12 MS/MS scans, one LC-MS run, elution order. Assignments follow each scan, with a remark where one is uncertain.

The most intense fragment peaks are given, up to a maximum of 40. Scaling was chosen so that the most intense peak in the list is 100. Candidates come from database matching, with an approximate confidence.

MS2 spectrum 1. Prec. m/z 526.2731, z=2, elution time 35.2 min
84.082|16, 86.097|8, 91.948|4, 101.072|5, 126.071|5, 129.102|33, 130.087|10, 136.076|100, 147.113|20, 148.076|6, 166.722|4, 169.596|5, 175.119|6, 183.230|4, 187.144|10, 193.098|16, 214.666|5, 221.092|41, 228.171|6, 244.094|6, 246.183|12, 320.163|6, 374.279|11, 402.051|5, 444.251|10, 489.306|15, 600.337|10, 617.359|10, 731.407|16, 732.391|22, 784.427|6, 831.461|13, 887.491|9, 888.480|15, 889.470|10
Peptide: YGVDQN[Deamidated]KVK 0.98
Elemental formula: C46H74N12O16
Monoisotopic mass: 1050.5346 Da
Explained intensity: 76%
Cleavages seen: 8 of 8
Ion assignments:
| m/z | ion |
|---|---|
| 84.082 | imm K-NH3 |
| 101.072 | imm Q |
| 129.102 | y1-H2O |
| 130.087 | y1-NH3 |
| 136.076 | imm Y |
| 147.113 | y1 |
| 193.098 | a2 |
| 221.092 | b2 |
| 228.171 | y2-H2O |
| 244.094 | internal-DQ |
| 246.183 | y2 |
| 320.163 | b3 |
| 374.279 | y3 |
| 489.306 | y4 |
| 600.337 | y5-NH3 |
| 617.359 | y5 |
| 732.391 | y6 |
| 831.461 | y7 |
| 888.480 | y8 |

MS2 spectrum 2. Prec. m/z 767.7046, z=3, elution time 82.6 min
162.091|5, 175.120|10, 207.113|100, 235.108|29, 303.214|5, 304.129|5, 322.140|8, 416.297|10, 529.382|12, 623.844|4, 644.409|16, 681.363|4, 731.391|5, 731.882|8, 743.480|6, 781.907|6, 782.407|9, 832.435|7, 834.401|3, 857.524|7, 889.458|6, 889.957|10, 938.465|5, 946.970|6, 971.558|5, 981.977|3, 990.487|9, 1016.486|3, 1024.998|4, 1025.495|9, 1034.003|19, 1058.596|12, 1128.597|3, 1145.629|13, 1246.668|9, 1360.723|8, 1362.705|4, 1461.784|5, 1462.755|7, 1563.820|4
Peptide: SFSSN[Deamidated]NTTTNTSSNNVDILKR 0.70 or SFSSNN[Deamidated]TTTNTSSNNVDILKR 0.25
The peaks do not settle the modification site.
Ion assignments under the best match:
| m/z | ion |
|---|---|
| 175.120 | y1 |
| 207.113 | a2 |
| 235.108 | b2 |
| 303.214 | y2 |
| 304.129 | b3-H2O |
| 322.140 | b3 |
| 416.297 | y3 |
| 529.382 | y4 |
| 623.844 | y11^2 |
| 644.409 | y5 |
| 731.391 | y13^2 |
| 743.480 | y6 |
| 781.907 | y14^2 |
| 782.407 | y14^2 13C |
| 832.435 | y15^2 |
| 857.524 | y7 |
| 889.458 | y16^2 |
| 889.957 | y16^2 13C |
| 938.465 | y17-NH3^2 |
| 946.970 | y17^2 |
| 971.558 | y8 |
| 981.977 | y18-NH3^2 |
| 990.487 | y18^2 |
| 1024.998 | y19-H2O^2 |
| 1025.495 | y19-NH3^2 |
| 1034.003 | y19^2 |
| 1058.596 | y9 |
| 1128.597 | y10-NH3 |
| 1145.629 | y10 |
| 1246.668 | y11 |
| 1360.723 | y12 |
| 1461.784 | y13 |

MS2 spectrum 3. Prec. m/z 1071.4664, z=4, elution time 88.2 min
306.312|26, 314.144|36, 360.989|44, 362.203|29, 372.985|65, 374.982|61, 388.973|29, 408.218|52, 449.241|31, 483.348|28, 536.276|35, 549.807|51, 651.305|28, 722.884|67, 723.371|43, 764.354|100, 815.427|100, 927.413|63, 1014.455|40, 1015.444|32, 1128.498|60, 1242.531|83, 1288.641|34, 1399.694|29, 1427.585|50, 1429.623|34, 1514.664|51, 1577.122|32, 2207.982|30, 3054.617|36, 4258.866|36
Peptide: NAQQN[Deamidated]GGQRQQNEFQDYGQGFGGQQSGQNNSYNNSSNTK isolated at M+2 0.35 or NAQQNGGQRQQNEFQDYGQGFGGQQSGQNNSYNNSSNTK isolated at M+3 0.30 or NAQQNGGQRQQN[Deamidated]EFQDYGQGFGGQQSGQNNSYNNSSNTK isolated at M+2 0.05 or anything else 0.30
The extra dalton could be deamidation or an isotope peak.
Ion assignments under the best match:
| m/z | ion |
|---|---|
| 314.144 | b3 |
| 362.203 | y3 |
| 449.241 | y4 |
| 536.276 | y5 |
| 764.354 | y7 |
| 927.413 | y8 |
| 1014.455 | y9 |
| 1128.498 | y10 |
| 1242.531 | y11 |
| 1427.585 | b26^2 |
| 1514.664 | y14 |

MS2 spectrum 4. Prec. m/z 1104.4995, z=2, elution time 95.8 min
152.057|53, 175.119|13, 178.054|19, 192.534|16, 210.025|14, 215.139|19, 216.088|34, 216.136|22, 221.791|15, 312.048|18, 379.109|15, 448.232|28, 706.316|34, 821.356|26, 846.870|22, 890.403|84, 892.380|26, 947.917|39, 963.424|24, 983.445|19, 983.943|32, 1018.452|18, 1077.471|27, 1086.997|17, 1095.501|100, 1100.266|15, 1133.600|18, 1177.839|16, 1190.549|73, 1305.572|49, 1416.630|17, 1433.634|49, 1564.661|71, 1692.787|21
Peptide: EIAN[Deamidated]SKMQDLNAADEEAAMR 0.99
Elemental formula: C88H146N26O36S2
Monoisotopic mass: 2206.9834 Da
Explained intensity: 74%
Cleavages seen: 15 of 19
Ion assignments:
| m/z | ion |
|---|---|
| 175.119 | y1 |
| 215.139 | a2 |
| 216.136 | internal-SK |
| 448.232 | y4 |
| 706.316 | y6 |
| 821.356 | y7 |
| 890.403 | y16^2 |
| 892.380 | y8 |
| 947.917 | y17^2 |
| 963.424 | y9 |
| 983.445 | y18^2 |
| 983.943 | y18^2 13C |
| 1018.452 | b9 |
| 1077.471 | y10 |
| 1095.501 | precursor-H2O^2 |
| 1190.549 | y11 |
| 1305.572 | y12 |
| 1416.630 | y13-NH3 |
| 1433.634 | y13 |
| 1564.661 | y14 |
| 1692.787 | y15 |

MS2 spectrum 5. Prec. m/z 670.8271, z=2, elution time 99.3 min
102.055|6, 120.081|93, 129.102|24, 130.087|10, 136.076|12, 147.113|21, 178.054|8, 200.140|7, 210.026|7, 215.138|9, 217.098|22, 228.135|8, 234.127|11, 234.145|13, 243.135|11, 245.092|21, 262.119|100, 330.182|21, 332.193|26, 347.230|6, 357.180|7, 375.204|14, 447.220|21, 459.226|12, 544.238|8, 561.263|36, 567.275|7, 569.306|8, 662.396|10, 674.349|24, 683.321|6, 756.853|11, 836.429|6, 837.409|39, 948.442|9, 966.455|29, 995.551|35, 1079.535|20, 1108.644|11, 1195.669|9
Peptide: FNLEYINN[Deamidated]NAK 0.95
Elemental formula: C60H89N15O20
Monoisotopic mass: 1339.6408 Da
Explained intensity: 73%
Cleavages seen: 8 of 10
Ion assignments:
| m/z | ion |
|---|---|
| 102.055 | imm E |
| 120.081 | imm F |
| 129.102 | y1-H2O |
| 130.087 | y1-NH3 |
| 136.076 | imm Y |
| 147.113 | y1 |
| 200.140 | y2-H2O |
| 215.138 | internal-LE-CO |
| 228.135 | internal-NL |
| 243.135 | internal-LE |
| 245.092 | b2-NH3 |
| 262.119 | b2 |
| 332.193 | y3 |
| 357.180 | internal-NLE |
| 375.204 | b3 |
| 447.220 | y4 |
| 544.238 | y5-NH3 |
| 561.263 | y5 |
| 674.349 | y6 |
| 837.409 | y7 |
| 948.442 | y8-H2O |
| 966.455 | y8 |
| 1079.535 | y9 |

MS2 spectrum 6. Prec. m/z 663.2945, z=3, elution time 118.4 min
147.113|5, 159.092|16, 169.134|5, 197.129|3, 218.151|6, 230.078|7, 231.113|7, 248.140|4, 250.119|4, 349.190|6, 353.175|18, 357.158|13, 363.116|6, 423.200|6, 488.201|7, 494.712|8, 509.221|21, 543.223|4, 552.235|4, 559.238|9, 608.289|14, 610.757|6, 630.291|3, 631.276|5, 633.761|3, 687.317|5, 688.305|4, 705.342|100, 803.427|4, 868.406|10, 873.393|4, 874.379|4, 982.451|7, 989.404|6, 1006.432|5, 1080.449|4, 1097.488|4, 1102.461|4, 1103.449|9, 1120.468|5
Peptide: QFKEN[Deamidated]GWDNYPVC[Carbamidomethyl]MAK 0.99
Elemental formula: C88H126N22O27S2
Monoisotopic mass: 1986.8604 Da
Explained intensity: 88%
Cleavages seen: 8 of 15
Ion assignments:
| m/z | ion |
|---|---|
| 147.113 | y1 |
| 159.092 | imm W |
| 169.134 | internal-PV-CO |
| 197.129 | internal-PV |
| 218.151 | y2 |
| 230.078 | internal-DN |
| 248.140 | a2 |
| 349.190 | y3 |
| 353.175 | y6^2 |
| 357.158 | internal-PVC[Carbamidomethyl] |
| 363.116 | internal-C[Carbamidomethyl]MA |
| 488.201 | internal-PVC[Carbamidomethyl]M |
| 494.712 | b8-H2O^2 |
| 509.221 | y4 |
| 559.238 | internal-PVC[Carbamidomethyl]MA |
| 608.289 | y5 |
| 630.291 | b5-H2O |
| 631.276 | b5-NH3 |
| 633.761 | b10-NH3^2 |
| 687.317 | b6-H2O |
| 705.342 | y6 |
| 868.406 | y7 |
| 873.393 | b7-H2O |
| 874.379 | b7-NH3 |
| 982.451 | y8 |
| 989.404 | b8-NH3 |
| 1006.432 | b8 |
| 1080.449 | y9-NH3 |
| 1102.461 | b9-H2O |
| 1103.449 | b9-NH3 |
| 1120.468 | b9 |

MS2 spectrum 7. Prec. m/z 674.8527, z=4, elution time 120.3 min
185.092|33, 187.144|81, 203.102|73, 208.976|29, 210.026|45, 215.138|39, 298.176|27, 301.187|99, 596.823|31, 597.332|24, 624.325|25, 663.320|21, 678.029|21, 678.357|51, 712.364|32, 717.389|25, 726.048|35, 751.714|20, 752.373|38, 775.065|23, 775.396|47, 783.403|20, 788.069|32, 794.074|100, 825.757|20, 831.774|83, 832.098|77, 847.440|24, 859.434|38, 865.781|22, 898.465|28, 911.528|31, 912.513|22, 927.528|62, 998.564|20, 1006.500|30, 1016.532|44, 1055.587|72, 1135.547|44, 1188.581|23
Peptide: TTIGFGSPNKAGTN[Deamidated]GVHGAPLGEVERK isolated at M+1 0.65 or TTIGFGSPN[Deamidated]KAGTNGVHGAPLGEVERK isolated at M+1 0.25
Ion assignments under the best match:
| m/z | ion |
|---|---|
| 185.092 | b2-H2O |
| 187.144 | internal-TI-CO |
| 203.102 | b2 |
| 215.138 | internal-TI |
| 298.176 | b3-H2O |
| 596.823 | y11^2 |
| 678.029 | y20^3 |
| 678.357 | y20^3 13C |
| 717.389 | y6 |
| 726.048 | y22^3 |
| 752.373 | b16^2 |
| 775.065 | y23^3 |
| 775.396 | y23^3 13C |
| 794.074 | y24^3 |
| 831.774 | y25^3 |
| 927.528 | y8 |
| 998.564 | y9 |
| 1016.532 | y20^2 |
| 1055.587 | y10 |
| 1188.581 | b25-NH3^2 |

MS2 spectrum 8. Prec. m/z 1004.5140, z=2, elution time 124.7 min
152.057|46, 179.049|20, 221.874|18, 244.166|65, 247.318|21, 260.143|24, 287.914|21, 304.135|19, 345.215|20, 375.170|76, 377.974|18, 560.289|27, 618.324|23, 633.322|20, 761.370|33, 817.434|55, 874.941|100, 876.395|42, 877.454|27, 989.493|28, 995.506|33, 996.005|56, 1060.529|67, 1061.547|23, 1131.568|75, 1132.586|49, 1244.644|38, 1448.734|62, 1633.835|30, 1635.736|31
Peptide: MKN[Deamidated]GKGFIAALDQSGGSTPK 0.99
Elemental formula: C86H142N24O29S
Monoisotopic mass: 2007.0095 Da
Explained intensity: 75%
Cleavages seen: 12 of 19
Ion assignments:
| m/z | ion |
|---|---|
| 244.166 | y2 |
| 260.143 | b2 |
| 345.215 | y3 |
| 375.170 | b3 |
| 560.289 | b5 |
| 633.322 | y7 |
| 761.370 | y8 |
| 817.434 | y17^2 |
| 874.941 | y18^2 |
| 876.395 | y9 |
| 877.454 | b8 |
| 989.493 | y10 |
| 995.506 | precursor-H2O^2 |
| 996.005 | precursor-NH3^2 |
| 1060.529 | y11 |
| 1131.568 | y12 |
| 1244.644 | y13 |
| 1448.734 | y15 |
| 1633.835 | y17 |

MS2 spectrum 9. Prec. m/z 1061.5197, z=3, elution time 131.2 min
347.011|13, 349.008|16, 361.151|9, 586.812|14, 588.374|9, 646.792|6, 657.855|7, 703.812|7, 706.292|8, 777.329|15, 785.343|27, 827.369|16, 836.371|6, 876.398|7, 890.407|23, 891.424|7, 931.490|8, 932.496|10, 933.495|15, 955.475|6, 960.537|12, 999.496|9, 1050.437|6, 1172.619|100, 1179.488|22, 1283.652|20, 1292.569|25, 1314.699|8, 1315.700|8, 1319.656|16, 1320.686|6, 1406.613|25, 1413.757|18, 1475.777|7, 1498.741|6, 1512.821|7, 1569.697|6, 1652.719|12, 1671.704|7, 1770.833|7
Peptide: N[Ammonia-loss]NAGTGHAALC[Carbamidomethyl]ELNYTVLQPDGSIDIEKAK 0.20 or NN[Ammonia-loss]AGTGHAALC[Carbamidomethyl]ELNYTVLQPDGSIDIEKAK 0.20 or anything else 0.60
The peaks do not settle the modification site.
Ion assignments under the best match:
| m/z | ion |
|---|---|
| 586.812 | y11^2 |
| 588.374 | y5 |
| 646.792 | b13^2 |
| 703.812 | b14^2 |
| 706.292 | b8 |
| 777.329 | b9 |
| 785.343 | b15^2 |
| 876.398 | b17-H2O^2 |
| 890.407 | b10 |
| 960.537 | y9 |
| 1050.437 | b11 |
| 1172.619 | y11 |
| 1179.488 | b12 |
| 1283.652 | y12-NH3 |
| 1292.569 | b13 |
| 1406.613 | b14 |
| 1413.757 | y13 |
| 1512.821 | y14 |
| 1652.719 | b16-H2O |

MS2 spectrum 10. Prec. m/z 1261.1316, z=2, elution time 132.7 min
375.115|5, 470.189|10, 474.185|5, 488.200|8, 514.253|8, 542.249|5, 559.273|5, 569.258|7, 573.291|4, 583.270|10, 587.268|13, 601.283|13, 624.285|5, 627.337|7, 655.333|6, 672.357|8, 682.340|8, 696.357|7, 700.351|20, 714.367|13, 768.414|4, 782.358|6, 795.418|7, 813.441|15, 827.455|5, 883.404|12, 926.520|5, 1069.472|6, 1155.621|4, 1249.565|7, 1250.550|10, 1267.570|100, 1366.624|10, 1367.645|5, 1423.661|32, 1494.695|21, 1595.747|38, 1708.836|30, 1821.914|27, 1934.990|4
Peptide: VSN[Deamidated]GDLIIITAGVPTGETGTTNMMK 0.90
Elemental formula: C106H181N27O39S2
Monoisotopic mass: 2520.2451 Da
Explained intensity: 79%
Cleavages seen: 13 of 24
Ion assignments:
| m/z | ion |
|---|---|
| 375.115 | internal-SN[Deamidated]GD |
| 474.185 | b5 |
| 559.273 | a6 |
| 569.258 | b6-H2O |
| 587.268 | b6 |
| 624.285 | y5 |
| 672.357 | a7 |
| 682.340 | b7-H2O |
| 700.351 | b7 |
| 782.358 | y7 |
| 795.418 | b8-H2O |
| 813.441 | b8 |
| 883.404 | y8 |
| 926.520 | b9 |
| 1069.472 | y10 |
| 1155.621 | b12 |
| 1249.565 | y12-H2O |
| 1250.550 | y12-NH3 |
| 1267.570 | y12 |
| 1366.624 | y13 |
| 1423.661 | y14 |
| 1494.695 | y15 |
| 1595.747 | y16 |
| 1708.836 | y17 |
| 1821.914 | y18 |
| 1934.990 | y19 |

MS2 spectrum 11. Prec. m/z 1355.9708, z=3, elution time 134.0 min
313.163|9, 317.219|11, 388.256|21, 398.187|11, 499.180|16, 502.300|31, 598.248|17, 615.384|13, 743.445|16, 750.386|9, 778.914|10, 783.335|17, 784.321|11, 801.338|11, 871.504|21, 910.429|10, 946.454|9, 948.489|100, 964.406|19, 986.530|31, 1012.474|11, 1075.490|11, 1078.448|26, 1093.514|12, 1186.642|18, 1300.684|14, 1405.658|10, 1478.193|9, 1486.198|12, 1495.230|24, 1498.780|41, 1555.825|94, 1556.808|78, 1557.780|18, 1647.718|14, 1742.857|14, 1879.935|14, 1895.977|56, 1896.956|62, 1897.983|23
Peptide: ESN[Deamidated]GQVNAYNPSGASGLFQTM[Oxidation]PGWGPTNTVDQQINAAVK 0.80 or anything else 0.20
Ion assignments:
| m/z | ion |
|---|---|
| 317.219 | y3 |
| 388.256 | y4 |
| 398.187 | internal-PGWG |
| 499.180 | b5-H2O |
| 502.300 | y5 |
| 598.248 | b6-H2O |
| 615.384 | y6 |
| 743.445 | y7 |
| 783.335 | b8-H2O |
| 784.321 | b8-NH3 |
| 801.338 | b8 |
| 871.504 | y8 |
| 948.489 | y18^2 |
| 964.406 | b9 |
| 986.530 | y9 |
| 1078.448 | b10 |
| 1186.642 | y11 |
| 1300.684 | y12 |
| 1498.780 | y14 |
| 1555.825 | y15 |
| 1647.718 | b17 |
| 1895.977 | y18 |

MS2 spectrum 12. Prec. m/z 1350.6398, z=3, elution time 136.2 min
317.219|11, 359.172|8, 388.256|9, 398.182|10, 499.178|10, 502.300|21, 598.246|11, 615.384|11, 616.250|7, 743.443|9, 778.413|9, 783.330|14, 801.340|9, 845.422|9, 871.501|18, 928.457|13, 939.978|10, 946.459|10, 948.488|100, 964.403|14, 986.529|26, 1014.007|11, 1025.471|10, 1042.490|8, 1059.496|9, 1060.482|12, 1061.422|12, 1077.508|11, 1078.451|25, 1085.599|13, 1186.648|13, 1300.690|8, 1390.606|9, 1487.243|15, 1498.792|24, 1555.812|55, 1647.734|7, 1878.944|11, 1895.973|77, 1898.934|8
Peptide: ESN[Deamidated]GQVNAYNPSGASGLFQTMPGWGPTNTVDQQINAAVK 0.95
Elemental formula: C174H265N49O61S
Monoisotopic mass: 4048.8861 Da
Explained intensity: 81%
Cleavages seen: 18 of 38
Ion assignments:
| m/z | ion |
|---|---|
| 317.219 | y3 |
| 388.256 | y4 |
| 398.182 | internal-PGWG |
| 499.178 | b5-H2O |
| 502.300 | y5 |
| 598.246 | b6-H2O |
| 615.384 | y6 |
| 743.443 | y7 |
| 778.413 | y15^2 |
| 783.330 | b8-H2O |
| 801.340 | b8 |
| 871.501 | y8 |
| 939.978 | y18-NH3^2 |
| 948.488 | y18^2 |
| 964.403 | b9 |
| 986.529 | y9 |
| 1014.007 | y19^2 |
| 1061.422 | b10-NH3 |
| 1078.451 | b10 |
| 1085.599 | y10 |
| 1186.648 | y11 |
| 1300.690 | y12 |
| 1498.792 | y14 |
| 1555.812 | y15 |
| 1647.734 | b17 |
| 1878.944 | y18-NH3 |
| 1895.973 | y18 |

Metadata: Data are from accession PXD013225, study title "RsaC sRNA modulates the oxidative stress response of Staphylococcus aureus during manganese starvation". The biological source of the sample is Staphylococcus aureus. Proteolysis was carried out with trypsin.